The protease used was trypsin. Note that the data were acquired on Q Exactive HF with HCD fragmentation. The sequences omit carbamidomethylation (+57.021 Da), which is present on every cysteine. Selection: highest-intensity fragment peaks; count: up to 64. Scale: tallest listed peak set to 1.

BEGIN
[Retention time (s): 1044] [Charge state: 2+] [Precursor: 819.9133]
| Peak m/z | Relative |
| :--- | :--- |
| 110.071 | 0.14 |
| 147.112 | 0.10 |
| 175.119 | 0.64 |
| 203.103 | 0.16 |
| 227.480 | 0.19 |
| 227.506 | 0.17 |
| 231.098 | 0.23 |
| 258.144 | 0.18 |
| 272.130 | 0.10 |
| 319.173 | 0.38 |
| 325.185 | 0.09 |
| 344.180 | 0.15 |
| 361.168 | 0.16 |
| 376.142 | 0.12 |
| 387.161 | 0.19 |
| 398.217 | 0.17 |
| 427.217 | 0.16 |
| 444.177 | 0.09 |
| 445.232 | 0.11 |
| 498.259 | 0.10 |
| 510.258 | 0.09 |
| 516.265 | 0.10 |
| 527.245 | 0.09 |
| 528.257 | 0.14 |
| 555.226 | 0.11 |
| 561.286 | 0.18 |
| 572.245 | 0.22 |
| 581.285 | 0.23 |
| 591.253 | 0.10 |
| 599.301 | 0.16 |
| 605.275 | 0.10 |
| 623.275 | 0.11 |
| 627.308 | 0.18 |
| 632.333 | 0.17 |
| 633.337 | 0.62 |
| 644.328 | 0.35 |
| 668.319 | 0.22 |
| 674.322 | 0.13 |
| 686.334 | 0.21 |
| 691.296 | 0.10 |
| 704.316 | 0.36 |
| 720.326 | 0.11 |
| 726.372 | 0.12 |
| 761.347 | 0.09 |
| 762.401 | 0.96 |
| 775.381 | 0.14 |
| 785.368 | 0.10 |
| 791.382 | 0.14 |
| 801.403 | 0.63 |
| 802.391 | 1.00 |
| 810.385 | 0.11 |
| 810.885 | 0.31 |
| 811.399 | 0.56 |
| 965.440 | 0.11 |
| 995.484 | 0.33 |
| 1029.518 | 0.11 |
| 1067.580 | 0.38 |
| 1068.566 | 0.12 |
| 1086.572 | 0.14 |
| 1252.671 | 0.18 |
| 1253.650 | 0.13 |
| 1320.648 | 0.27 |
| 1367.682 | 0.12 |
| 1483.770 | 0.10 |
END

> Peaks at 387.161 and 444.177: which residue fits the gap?
The spacing comes out at 57.016. That corresponds to glycine (G), residue mass 57.021.

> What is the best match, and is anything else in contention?
DRDGQPQVVPVEGSR 99%

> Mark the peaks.
* 175.12 = y1
* 272.13 = b2
* 319.17 = y3
* 325.19 = internal PQV
* 387.16 = b3
* 444.18 = b4
* 498.26 = b9²⁺
* 555.23 = b5-NH3
* 572.25 = b5
* 627.31 = y6-NH3
* 644.33 = y6
* 726.37 = y7-NH3
* 762.40 = y14²⁺
* 811.40 = parent-NH3²⁺
* 995.48 = b9
* 1067.58 = y10
* 1252.67 = y12
* 1320.65 = b12
* 1367.68 = y13

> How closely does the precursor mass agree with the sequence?
The calculated m/z is 819.9133, so the error is -0.1 ppm.

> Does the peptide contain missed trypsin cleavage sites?
The number of missed sites is 1: after R2.

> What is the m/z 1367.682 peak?
Ion: y13. m/z: 1367.682. Corresponds to the last 13 residues (DGQPQVVPVEGSR), charge 1+.

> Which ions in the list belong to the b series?
b2, b3, b4, b5, b9 and b12.